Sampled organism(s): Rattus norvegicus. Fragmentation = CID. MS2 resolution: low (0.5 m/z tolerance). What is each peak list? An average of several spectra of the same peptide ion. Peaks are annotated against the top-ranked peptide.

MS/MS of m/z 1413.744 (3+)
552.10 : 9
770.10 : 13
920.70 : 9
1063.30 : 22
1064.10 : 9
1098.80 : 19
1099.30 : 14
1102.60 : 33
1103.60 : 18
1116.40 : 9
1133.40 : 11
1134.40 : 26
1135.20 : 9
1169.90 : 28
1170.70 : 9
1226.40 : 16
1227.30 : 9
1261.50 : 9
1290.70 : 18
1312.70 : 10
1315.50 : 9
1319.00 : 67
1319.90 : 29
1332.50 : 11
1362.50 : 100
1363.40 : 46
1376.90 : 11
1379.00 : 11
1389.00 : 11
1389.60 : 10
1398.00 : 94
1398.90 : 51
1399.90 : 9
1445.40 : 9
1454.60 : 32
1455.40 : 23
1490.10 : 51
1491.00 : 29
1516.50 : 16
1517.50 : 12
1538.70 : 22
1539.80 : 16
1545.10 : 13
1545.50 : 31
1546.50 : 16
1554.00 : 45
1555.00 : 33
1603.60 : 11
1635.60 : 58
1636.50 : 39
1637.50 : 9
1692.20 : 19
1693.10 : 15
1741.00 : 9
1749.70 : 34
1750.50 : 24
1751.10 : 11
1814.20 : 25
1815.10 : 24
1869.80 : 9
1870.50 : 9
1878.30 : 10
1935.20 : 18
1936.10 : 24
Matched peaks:
- 552.10: y10^2
- 770.10: y14^2
- 920.70: y17^2
- 1063.30: y20^2
- 1098.80: y21^2
- 1102.60: y10
- 1103.60: y10+i
- 1116.40: b10-NH3
- 1133.40: b10
- 1134.40: y22^2 or b23-H2O^2
- 1169.90: y23^2
- 1226.40: y24^2
- 1261.50: b11
- 1290.70: y25^2 or y37^3
- 1312.70: y12
- 1315.50: b12-NH3
- 1319.00: y26^2
- 1332.50: b12
- 1362.50: y27^2
- 1389.00: y28-H2O^2 or y40-H2O^3
- 1398.00: y28^2
- 1454.60: y29^2
- 1490.10: y30^2
- 1538.70: y14
- 1539.80: y14+i
- 1554.00: y31^2
- 1603.60: b15
- 1635.60: y32^2
- 1692.20: y33^2
- 1741.00: y16
- 1749.70: y34^2
- 1814.20: y35^2
- 1878.30: y36^2
- 1935.20: y37^2
Putative peptide: GDVVNQEDLYQALASGQIAAAGLDVTTPEPLPPSHPLLTLK, probability 99%
Elemental formula: C189H304N48O62; Calculated monoisotopic mass: 4238.2111 Da; Share of listed intensity explained: 61%; Backbone bonds with an ion: 21 of 40